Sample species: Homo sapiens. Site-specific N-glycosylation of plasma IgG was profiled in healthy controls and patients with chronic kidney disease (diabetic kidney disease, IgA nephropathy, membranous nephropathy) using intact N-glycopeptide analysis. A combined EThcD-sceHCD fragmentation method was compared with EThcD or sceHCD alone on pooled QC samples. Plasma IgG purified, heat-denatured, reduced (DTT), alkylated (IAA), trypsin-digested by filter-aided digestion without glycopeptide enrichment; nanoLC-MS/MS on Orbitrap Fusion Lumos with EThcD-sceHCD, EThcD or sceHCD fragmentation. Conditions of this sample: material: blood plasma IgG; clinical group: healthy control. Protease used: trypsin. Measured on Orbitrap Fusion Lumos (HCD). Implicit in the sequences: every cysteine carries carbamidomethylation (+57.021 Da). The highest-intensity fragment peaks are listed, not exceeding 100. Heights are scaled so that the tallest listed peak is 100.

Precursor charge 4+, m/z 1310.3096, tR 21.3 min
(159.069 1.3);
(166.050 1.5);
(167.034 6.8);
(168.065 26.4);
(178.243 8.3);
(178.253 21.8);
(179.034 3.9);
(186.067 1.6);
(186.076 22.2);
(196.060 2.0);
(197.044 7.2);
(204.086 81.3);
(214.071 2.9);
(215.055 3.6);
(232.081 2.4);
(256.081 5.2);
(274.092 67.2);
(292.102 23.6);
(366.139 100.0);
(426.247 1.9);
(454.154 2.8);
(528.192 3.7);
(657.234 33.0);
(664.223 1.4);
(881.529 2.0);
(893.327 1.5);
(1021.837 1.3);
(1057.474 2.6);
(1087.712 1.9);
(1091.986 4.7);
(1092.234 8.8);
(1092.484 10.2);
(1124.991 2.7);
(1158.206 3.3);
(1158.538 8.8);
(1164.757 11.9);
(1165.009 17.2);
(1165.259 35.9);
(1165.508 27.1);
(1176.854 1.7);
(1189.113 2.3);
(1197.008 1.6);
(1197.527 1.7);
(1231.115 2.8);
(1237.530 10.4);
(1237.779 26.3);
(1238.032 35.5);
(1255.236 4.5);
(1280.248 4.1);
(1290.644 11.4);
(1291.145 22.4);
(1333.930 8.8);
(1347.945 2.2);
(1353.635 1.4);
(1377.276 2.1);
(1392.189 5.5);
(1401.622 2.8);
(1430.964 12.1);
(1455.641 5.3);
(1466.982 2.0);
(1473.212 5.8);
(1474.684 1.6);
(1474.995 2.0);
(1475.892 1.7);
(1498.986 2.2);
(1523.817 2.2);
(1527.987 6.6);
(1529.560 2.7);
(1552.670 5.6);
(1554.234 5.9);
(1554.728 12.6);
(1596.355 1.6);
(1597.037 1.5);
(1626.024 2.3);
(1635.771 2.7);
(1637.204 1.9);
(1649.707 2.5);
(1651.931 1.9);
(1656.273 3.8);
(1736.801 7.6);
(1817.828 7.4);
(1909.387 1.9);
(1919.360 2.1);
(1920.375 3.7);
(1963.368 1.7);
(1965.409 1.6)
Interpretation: no reliable match
Observed mass: 5237.209 Da